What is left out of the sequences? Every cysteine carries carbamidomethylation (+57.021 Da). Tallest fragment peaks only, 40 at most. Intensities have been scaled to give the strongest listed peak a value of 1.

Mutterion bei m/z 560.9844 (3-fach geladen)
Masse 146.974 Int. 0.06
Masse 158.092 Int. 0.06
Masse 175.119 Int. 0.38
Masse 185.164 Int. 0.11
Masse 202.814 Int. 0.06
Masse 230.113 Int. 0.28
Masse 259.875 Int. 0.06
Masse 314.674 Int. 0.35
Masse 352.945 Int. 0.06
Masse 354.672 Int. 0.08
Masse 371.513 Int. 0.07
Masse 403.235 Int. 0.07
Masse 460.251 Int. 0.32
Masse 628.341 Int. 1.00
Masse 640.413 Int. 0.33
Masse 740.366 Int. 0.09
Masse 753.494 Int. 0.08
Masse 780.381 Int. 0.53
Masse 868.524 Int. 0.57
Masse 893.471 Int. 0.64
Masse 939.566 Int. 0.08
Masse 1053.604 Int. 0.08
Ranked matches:
1. GIRTVLLDANPAGVER - almost certain, 99%
Modified residues: none; Formula: C72H125N23O23; Intensity explained: 61%; Protein match: Trifunctional enzyme subunit alpha, mitochondrial (ech-1.2, Q9GYT0); Position in protein: 401-416; Taxon: Caenorhabditis elegans; Order taken from the database: G1-L6, P11-A12, G13-E15
Labelled peaks: y1-NH3 158.09, y1 175.12, y6++ 314.67, y4 460.25, y6 628.34, b6 640.41, b7 753.49, b8 868.52, b9 939.57, b10 1053.60

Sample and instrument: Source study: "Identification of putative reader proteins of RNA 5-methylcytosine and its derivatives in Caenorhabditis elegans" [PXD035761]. The sample analysed here came from Caenorhabditis elegans. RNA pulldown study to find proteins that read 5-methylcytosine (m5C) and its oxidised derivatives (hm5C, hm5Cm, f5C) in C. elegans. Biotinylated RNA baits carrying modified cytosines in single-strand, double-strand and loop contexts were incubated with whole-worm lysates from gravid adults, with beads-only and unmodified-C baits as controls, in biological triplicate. The sample: material: whole worm lysate, RNA bait pulldown; time: gravid adult; medium: NGM plates with E. coli HB101. The digest was prepared with trypsin. Measurements were performed with Q Exactive as the instrument. Fragment m/z values are singly charged equivalents where a charge could be assigned, and as recorded otherwise.